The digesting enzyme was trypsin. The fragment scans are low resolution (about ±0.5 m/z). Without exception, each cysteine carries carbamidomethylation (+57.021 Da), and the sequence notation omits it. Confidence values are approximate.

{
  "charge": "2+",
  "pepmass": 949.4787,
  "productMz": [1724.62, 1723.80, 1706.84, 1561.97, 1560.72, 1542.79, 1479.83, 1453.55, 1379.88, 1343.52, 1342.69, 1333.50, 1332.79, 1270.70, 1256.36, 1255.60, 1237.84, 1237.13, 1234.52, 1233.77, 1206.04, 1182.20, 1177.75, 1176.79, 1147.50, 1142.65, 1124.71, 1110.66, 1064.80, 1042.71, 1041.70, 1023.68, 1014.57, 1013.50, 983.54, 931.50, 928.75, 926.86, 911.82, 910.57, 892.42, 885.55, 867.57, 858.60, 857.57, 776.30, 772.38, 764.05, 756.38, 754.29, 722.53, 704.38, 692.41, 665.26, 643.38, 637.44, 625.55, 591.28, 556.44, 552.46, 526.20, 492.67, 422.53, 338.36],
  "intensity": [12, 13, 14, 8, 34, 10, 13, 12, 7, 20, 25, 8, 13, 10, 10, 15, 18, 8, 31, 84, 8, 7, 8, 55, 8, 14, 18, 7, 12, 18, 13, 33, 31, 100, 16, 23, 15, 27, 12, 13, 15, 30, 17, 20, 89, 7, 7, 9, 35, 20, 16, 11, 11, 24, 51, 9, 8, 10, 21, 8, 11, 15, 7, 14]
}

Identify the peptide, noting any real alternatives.
ALSFFVGYGVTLSM[+15.9949]AYR, near certain

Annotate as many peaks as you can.
  338.36 y2
  556.44 y4
  637.44 a6
  643.38 y5
  665.26 b6
  704.38 b7-18
  722.53 b7
  756.38 y6
  857.57 y7
  858.60 y7 M+1
  867.57 b8-18
  885.55 b8
  1013.50 y9
  1014.57 y9 M+1
  1023.68 b10-18
  1041.70 b10
  1124.71 b11-18
  1142.65 b11
  1176.79 y10
  1177.75 y10 M+1
  1233.77 y11
  1237.84 b12-18
  1255.60 b12
  1332.79 y12
  1342.69 b13
  1343.52 b13 M+1
  1479.83 y13
  1542.79 b15-18
  1560.72 b15
  1723.80 b16
  1724.62 b16 M+1

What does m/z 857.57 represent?
Peak at m/z 857.57, assigned y7: the last 7 residues (TLSMAYR), charge 1+.

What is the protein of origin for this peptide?
Microsomal glutathione S-transferase 1 (MGST1, P10620), residues 131 to 147.

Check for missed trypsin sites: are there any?
No.